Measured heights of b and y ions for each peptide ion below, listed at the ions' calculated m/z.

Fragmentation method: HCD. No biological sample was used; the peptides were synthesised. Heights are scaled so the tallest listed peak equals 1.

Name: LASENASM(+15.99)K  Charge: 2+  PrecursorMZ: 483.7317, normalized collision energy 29
782.335 = 1.00 "y7", 185.128 = 0.52 "b2", 853.372 = 0.50 "y8", 566.260 = 0.26 "y5", 147.113 = 0.15 "y1"
381.180 = 0.13 "y3", 695.303 = 0.13 "y6", 452.217 = 0.11 "y4", 294.148 = 0.04 "y2", 391.671 = 0.04 "y7++"
272.160 = 0.03 "b3"

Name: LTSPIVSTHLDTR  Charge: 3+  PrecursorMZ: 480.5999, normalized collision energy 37
276.167 = 1.00 "y2", 829.416 = 0.41 "y7", 928.485 = 0.31 "y8", 464.746 = 0.15 "y8++", 504.278 = 0.13 "y4"
641.337 = 0.13 "y5", 742.384 = 0.11 "y6", 215.139 = 0.10 "b2", 321.172 = 0.10 "y5++", 415.212 = 0.10 "y7++"
391.194 = 0.09 "y3", 1041.569 = 0.08 "y9", 175.119 = 0.06 "y1", 371.696 = 0.05 "y6++", 521.288 = 0.05 "y9++"
569.814 = 0.05 "y10++", 1138.621 = 0.02 "y10", 399.224 = 0.01 "b4"

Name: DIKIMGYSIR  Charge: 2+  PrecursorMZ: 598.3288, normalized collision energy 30
726.360 = 1.00 "y6", 839.444 = 0.89 "y7", 484.273 = 0.66 "y8++", 595.320 = 0.37 "y5", 470.297 = 0.23 "b4"
967.539 = 0.22 "y8", 540.815 = 0.21 "y9++", 357.213 = 0.08 "b3", 175.119 = 0.06 "y1", 538.298 = 0.05 "y4"
229.118 = 0.04 "b2", 601.338 = 0.04 "b5", 375.235 = 0.03 "y3"

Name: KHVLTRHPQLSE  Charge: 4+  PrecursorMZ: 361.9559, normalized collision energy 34
549.320 = 1.00 "b9++", 436.764 = 0.88 "b7++", 323.863 = 0.80 "b8+++", 148.060 = 0.65 "y1", 366.549 = 0.51 "b9+++"
266.161 = 0.24 "b2", 235.092 = 0.16 "y2", 365.230 = 0.14 "b3", 872.521 = 0.08 "b7", 368.235 = 0.06 "b6++"
605.862 = 0.06 "b10++", 735.462 = 0.06 "b6", 291.512 = 0.04 "b7+++", 433.254 = 0.02 "b11+++"

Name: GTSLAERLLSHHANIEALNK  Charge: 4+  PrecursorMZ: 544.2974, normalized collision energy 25
672.704 = 1.00 "y18+++", 605.999 = 0.33 "y16+++", 643.694 = 0.20 "y17+++", 131.081 = 0.11 "y2++", 159.076 = 0.10 "b2"
582.320 = 0.06 "y15+++", 505.275 = 0.05 "y9++", 617.320 = 0.05 "y11++", 147.113 = 0.02 "y1", 445.277 = 0.02 "y4"
574.320 = 0.02 "y5", 673.862 = 0.02 "y12++", 801.446 = 0.02 "y7", 261.156 = 0.01 "y2", 539.306 = 0.01 "y14+++"
872.484 = 0.01 "y8"

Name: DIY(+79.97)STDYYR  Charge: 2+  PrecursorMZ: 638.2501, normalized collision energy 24
1047.382 = 1.00 "y7", 804.352 = 0.38 "y6", 229.118 = 0.24 "b2", 472.148 = 0.21 "b3", 717.320 = 0.13 "y5"
501.246 = 0.11 "y3", 616.273 = 0.11 "y4", 580.737 = 0.08 "y8++", 338.182 = 0.07 "y2", 175.119 = 0.05 "y1"
559.180 = 0.04 "b4", 775.255 = 0.02 "b6", 524.195 = 0.01 "y7++"

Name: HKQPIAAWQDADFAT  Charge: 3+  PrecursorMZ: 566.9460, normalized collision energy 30
681.333 = 1.00 "b12++", 120.066 = 0.59 "y1", 588.301 = 0.25 "b10++", 191.103 = 0.16 "y2", 754.868 = 0.14 "b13++"
746.431 = 0.13 "b7", 530.788 = 0.12 "b9++", 466.759 = 0.11 "b8++", 394.220 = 0.09 "b3", 675.394 = 0.08 "b6"
266.161 = 0.07 "b2", 604.357 = 0.07 "b5", 623.820 = 0.07 "b11++", 932.510 = 0.07 "b8", 302.682 = 0.06 "b5++"
373.719 = 0.05 "b7++", 790.386 = 0.05 "b14++", 338.200 = 0.03 "b6++", 781.386 = 0.02 "y14++", 1361.660 = 0.02 "b12"